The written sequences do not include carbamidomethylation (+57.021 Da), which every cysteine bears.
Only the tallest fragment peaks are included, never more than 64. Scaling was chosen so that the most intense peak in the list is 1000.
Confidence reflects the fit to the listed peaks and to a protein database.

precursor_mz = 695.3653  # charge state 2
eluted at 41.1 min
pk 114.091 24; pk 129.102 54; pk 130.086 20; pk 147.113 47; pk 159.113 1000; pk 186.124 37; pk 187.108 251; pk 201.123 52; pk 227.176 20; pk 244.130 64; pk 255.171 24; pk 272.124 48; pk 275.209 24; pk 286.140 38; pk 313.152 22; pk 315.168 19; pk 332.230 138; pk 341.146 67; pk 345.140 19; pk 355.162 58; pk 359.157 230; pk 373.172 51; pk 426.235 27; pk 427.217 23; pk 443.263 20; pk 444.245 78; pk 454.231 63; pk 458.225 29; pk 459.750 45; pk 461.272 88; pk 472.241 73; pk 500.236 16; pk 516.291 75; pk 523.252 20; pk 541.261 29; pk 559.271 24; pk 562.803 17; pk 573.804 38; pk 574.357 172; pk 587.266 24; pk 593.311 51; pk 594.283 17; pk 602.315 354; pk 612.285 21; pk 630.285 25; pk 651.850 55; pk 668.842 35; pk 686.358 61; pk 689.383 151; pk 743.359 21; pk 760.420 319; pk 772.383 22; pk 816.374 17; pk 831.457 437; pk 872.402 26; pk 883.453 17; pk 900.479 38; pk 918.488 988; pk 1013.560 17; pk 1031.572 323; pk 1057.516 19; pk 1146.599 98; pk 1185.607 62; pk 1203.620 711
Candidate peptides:
1. SVGDLSAADLEGKK	0.99
Molecular formula: C58H100N16O23; Bonds covered: 13 of 13; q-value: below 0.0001; From protein: Phosphoglycerate kinase (KIW84_010283, A0A9D5B9J8); Measured neutral mass: 1388.716 Da; Residues whose order the peaks leave open: none
Peak annotations:
pk 114.091 24 n/a; pk 129.102 54 y1-H2O; pk 130.086 20 y1-NH3; pk 147.113 47 y1; pk 159.113 1000 a2; pk 186.124 37 int GK; pk 187.108 251 b2; pk 201.123 52 int LS; pk 227.176 20 n/a; pk 244.130 64 b3; pk 255.171 24 n/a; pk 272.124 48 int VGD; pk 275.209 24 y2; pk 286.140 38 int GDL; pk 313.152 22 n/a; pk 315.168 19 int EGK; pk 332.230 138 y3; pk 341.146 67 b4-H2O; pk 345.140 19 int SAAD; pk 355.162 58 n/a; pk 359.157 230 b4; pk 373.172 51 int GDLS; pk 426.235 27 n/a; pk 427.217 23 n/a; pk 443.263 20 y4-H2O; pk 444.245 78 y4-NH3; pk 454.231 63 b5-H2O; pk 458.225 29 n/a; pk 459.750 45 y9^2+; pk 461.272 88 y4; pk 472.241 73 b5; pk 500.236 16 n/a; pk 516.291 75 y10^2+; pk 523.252 20 n/a; pk 541.261 29 b6-H2O; pk 559.271 24 b6; pk 562.803 17 n/a; pk 573.804 38 y11^2+; pk 574.357 172 y5; pk 587.266 24 n/a; pk 593.311 51 y12-H2O^2+; pk 594.283 17 n/a; pk 602.315 354 y12^2+; pk 612.285 21 n/a; pk 630.285 25 n/a; pk 651.850 55 y13^2+; pk 668.842 35 n/a; pk 686.358 61 prec-H2O^2+; pk 689.383 151 y6; pk 743.359 21 n/a; pk 760.420 319 y7; pk 772.383 22 n/a; pk 816.374 17 b9; pk 831.457 437 y8; pk 872.402 26 n/a; pk 883.453 17 n/a; pk 900.479 38 y9-H2O; pk 918.488 988 y9; pk 1013.560 17 y10-H2O; pk 1031.572 323 y10; pk 1057.516 19 n/a; pk 1146.599 98 y11; pk 1185.607 62 y12-H2O; pk 1203.620 711 y12

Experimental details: The biological source of the sample is Lathyrus oleraceus. Experimental condition: material: chloroplast membrane fraction; extract: sucrose gradient membrane fraction, in-gel tryptic digest. Peptides were produced with trypsin as the protease. The instrument was Orbitrap Eclipse.